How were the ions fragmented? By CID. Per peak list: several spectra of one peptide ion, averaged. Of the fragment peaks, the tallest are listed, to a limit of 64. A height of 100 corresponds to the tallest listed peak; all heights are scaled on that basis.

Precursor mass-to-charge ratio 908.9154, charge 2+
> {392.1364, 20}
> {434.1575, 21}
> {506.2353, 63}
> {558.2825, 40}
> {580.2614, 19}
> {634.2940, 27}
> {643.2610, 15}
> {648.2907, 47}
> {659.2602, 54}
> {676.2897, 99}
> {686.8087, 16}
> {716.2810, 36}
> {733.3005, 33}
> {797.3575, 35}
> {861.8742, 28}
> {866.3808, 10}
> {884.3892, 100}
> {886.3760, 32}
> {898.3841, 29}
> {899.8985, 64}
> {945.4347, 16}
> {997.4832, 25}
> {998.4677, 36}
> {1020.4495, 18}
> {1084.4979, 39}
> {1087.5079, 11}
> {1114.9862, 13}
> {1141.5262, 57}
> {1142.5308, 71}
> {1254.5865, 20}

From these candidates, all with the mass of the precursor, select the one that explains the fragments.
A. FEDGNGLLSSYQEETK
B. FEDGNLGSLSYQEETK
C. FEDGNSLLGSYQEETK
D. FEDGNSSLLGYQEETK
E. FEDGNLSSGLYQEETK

B, that is, FEDGNLGSLSYQEETK. Matched b and y fragment ions: 9 for A, 12 for B, 7 for C, 6 for D and 8 for E.

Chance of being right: 0.99
Identified fragments:
b(3): 392.14
y(4): 506.24
y(5): 634.29
a(6): 648.29
b(6)-NH3: 659.26
b(6): 676.29
b(7)-NH3: 716.28
b(7): 733.30
y(6): 797.36
y(7)-H2O: 866.38
y(7): 884.39
prec-H2O²⁺: 899.90
y(8): 997.48
b(10): 1020.45
y(9): 1084.50
y(10): 1141.53
y(10) iso1: 1142.53
y(11): 1254.59